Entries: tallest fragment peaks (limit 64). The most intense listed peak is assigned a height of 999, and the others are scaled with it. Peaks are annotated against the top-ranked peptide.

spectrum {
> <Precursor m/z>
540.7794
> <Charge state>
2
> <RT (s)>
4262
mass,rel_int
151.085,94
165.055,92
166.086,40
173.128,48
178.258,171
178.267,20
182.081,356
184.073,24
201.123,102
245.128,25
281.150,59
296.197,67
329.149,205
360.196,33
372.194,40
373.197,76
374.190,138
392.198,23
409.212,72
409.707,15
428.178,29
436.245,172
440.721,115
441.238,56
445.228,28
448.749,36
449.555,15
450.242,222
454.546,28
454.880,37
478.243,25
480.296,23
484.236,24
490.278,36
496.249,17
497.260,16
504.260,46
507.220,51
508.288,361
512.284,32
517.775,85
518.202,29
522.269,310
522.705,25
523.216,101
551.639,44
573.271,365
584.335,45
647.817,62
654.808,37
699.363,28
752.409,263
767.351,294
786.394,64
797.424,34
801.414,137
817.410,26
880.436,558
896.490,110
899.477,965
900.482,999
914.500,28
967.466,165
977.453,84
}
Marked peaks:
182.08	y1 +Y
329.15	y2 +F
573.27	y4 +PF
767.35	y6 +GH
880.44	y7 +L
440.72	y7^2+
967.47	y8 +S
484.24	y8^2+
201.12	b2 +LS
508.29	b5 +LGH
752.41	b7 +PF
899.48	b8 +F
450.24	b8^2+
296.20	b3-H2O
490.28	b5-H2O
441.24	b8-H2O^2+
173.13	a2
480.30	a5
245.13	PF internal
392.20	PFF internal
900.48	b8 M+1
Peptide call: LSLGHPFFY, 99%
PTMs: none
Molecular formula: C55H73N11O12
Error: +0.2 ppm
Cleavages seen: 6 of 8
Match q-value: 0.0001
From protein: Prostaglandin D2 receptor (PTGDR, Q13258)
Position in protein: 132-140
Organism: Homo sapiens
Measured neutral mass: 1079.544 Da
Order not shown by the fragments: G4-H5, P6-F7

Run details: The sample was obtained from Homo sapiens. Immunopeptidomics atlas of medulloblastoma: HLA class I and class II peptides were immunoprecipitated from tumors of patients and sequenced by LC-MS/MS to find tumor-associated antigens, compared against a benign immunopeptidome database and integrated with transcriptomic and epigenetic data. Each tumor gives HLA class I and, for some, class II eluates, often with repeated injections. Recorded for this sample: material: brain tumor tissue; clinical group: medulloblastoma; extract: HLA class I immunoprecipitation (W6/32). A protease was not used on the sample before the peptides were measured. The instrument was Orbitrap Fusion Lumos, and the fragmentation method was CID.